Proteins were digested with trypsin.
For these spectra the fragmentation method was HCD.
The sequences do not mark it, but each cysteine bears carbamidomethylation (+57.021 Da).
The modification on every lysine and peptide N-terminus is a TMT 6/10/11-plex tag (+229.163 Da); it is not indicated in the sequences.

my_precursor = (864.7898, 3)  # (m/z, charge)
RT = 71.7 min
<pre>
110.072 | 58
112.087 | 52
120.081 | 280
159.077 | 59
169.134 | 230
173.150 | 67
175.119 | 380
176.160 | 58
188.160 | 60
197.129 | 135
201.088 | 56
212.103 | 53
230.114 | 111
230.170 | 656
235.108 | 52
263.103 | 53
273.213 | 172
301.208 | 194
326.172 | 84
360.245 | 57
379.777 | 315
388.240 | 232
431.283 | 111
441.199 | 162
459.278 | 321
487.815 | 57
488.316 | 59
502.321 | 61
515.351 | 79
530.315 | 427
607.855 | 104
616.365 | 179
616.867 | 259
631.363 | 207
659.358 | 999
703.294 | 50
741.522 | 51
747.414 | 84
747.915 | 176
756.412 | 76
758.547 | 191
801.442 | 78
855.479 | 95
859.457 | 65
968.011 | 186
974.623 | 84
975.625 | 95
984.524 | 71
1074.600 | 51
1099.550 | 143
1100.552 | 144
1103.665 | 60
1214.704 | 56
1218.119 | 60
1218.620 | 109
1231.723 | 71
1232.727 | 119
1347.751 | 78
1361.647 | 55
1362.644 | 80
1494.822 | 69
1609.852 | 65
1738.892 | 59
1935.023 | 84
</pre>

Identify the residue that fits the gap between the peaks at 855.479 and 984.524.
Gap: 129.045 | Match: glutamate (E) | Residue mass: 129.043

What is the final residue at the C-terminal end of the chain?
Arginine, R.

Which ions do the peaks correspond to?
b5 = 659.358, whole tag = 230.170, b4 = 530.315, y1 = 175.119, b3 = 459.278, y4²⁺ = 379.777, F immonium = 120.081, y8²⁺ iso1 = 616.867, b2 = 388.240, internal PV-CO = 169.134, a5 = 631.363, b1 = 301.208, y4 = 758.547, y8²⁺ = 616.365, a1 = 273.213, internal PVED = 441.199, b9 iso1 = 1100.552, b9 = 1099.550, internal PV = 197.129, a3 = 431.283, internal SAA = 230.114, y8-NH3²⁺ = 607.855, y6 iso1 = 975.625, b7 = 855.479, internal EPV = 326.172, y6 = 974.623, y10²⁺ = 747.414, b11 iso1 = 1362.644, y2-NH3 = 515.351, b6 = 756.412, y8 = 1231.723, b8 = 984.524, a4 = 502.321, y7 = 1103.665, internal SA = 159.077, y6²⁺ iso1 = 488.316, a2 = 360.245, y6²⁺ = 487.815, internal AE = 201.088, y8-NH3 = 1214.704, b11 = 1361.647, internal SAA-H2O = 212.103, internal DF = 263.103, internal DF-CO = 235.108, R-NH3 immonium = 112.087, y4-NH3 = 741.522, internal PVEDFD = 703.294

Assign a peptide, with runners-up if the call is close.
ASAAEPVEDFDQETDLLKR (99%)

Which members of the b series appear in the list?
b1, b2, b3, b4, b5, b6, b7, b8, b9 and b11.